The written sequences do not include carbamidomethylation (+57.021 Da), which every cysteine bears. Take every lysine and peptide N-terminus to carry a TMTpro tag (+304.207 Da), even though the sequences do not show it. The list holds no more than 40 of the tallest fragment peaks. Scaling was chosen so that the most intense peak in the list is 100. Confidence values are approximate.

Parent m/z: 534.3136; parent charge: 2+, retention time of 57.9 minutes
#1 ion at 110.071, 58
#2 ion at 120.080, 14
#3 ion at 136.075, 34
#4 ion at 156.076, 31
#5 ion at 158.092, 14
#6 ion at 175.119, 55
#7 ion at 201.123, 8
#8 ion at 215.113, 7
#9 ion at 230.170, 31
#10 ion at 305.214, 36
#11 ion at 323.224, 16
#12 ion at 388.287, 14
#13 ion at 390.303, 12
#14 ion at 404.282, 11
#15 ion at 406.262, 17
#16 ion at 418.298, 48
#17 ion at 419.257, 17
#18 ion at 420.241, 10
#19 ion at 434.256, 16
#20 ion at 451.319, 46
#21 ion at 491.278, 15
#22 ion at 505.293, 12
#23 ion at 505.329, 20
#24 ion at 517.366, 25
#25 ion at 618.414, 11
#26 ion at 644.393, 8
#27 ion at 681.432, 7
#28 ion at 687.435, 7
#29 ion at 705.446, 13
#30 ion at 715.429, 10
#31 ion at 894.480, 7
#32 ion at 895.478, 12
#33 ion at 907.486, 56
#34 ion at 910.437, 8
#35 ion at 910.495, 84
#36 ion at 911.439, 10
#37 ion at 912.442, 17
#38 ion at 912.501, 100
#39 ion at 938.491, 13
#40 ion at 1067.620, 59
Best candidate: TVISMGR (confidence 0.90)
Modified residues: only the fixed ones
Molecular formula: C39[13C]7H83N11[15N]2O13S
Calculated mass: 1066.6130 Da
Backbone bonds with an ion: 5 of 6
From protein: Dedicator of cytokinesis protein 1 (Dock1, Q8BUR4)
Order not fixed by the main ion series: M5-G6
Assignments: 175.119 y1; 406.262 b1; 505.329 b2; 618.414 b3; 705.446 b4; 158.092 y1-NH3; 215.113 y2-NH3; 687.435 b4-H2O; 1067.620 precursor; 305.214 cleaved tag

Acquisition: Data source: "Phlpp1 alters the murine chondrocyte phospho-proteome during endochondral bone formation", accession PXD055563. Sample: Mus musculus. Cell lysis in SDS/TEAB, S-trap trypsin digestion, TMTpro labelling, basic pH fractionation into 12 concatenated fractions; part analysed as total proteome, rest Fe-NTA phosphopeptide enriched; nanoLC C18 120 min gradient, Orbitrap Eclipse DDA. Sample details: material: chondrocytes; extract: total protein (unenriched); fraction: 09. Enzymatic digestion was performed using trypsin.